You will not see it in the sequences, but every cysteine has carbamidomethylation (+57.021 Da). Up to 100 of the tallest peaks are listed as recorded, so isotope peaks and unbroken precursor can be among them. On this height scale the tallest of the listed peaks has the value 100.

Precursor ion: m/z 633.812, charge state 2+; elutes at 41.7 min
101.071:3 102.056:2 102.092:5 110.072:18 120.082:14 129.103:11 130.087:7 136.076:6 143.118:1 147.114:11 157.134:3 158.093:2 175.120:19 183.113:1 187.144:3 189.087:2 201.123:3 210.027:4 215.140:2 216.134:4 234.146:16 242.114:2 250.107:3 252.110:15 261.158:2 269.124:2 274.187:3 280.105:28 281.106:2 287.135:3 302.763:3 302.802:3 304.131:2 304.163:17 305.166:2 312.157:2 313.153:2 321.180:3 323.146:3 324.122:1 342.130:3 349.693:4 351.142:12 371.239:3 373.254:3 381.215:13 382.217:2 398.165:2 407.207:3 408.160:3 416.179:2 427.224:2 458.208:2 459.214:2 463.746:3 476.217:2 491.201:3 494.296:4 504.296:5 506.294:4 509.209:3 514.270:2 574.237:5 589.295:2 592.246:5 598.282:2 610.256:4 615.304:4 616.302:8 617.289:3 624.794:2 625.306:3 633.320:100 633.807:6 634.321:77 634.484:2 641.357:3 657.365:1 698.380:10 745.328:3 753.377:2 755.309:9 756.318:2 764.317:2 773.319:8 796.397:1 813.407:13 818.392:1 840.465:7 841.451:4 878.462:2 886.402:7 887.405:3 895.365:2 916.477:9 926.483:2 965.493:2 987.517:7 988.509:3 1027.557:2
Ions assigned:
y1	147.114
y2	234.146
y3	381.215
y4	494.296
y5	657.365
y8	916.477
y9	987.517
b3	280.105
b4	351.142
b5	408.160
b6	509.209
b7	610.256
b8	773.319
b9	886.402
y1-H2O	129.103
y1-NH3	130.087
y2-H2O	216.134
y7-H2O	841.451
b6-H2O	491.201
b7-H2O	592.246
b8-H2O	755.309
a3	252.110
a4	323.146
a8	745.328
precursor-H2O++	624.794
precursor-NH3++	625.306
precursor++	633.807
internal IF	261.158
immonium H	110.072
immonium F	120.082
immonium Y	136.076
b3 isotope	281.106
y3 isotope	382.217
b8-H2O isotope	756.318
b9 isotope	887.405
Peptide matches:
1. [+27.9949]-GGHAGTTYIFSK (very likely)
Mods: formylation on the N-terminus
Formula: C57H83N15O18
Monoisotopic mass: 1265.6041 Da
Backbone bonds with an ion: 9 of 11
Order not fixed by the main ion series: G1-H3

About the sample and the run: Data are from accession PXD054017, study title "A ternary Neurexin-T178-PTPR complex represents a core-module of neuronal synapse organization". The study's record names Mus musculus and Rattus norvegicus. Proteolysis was carried out with trypsin. The method of fragmentation was HCD.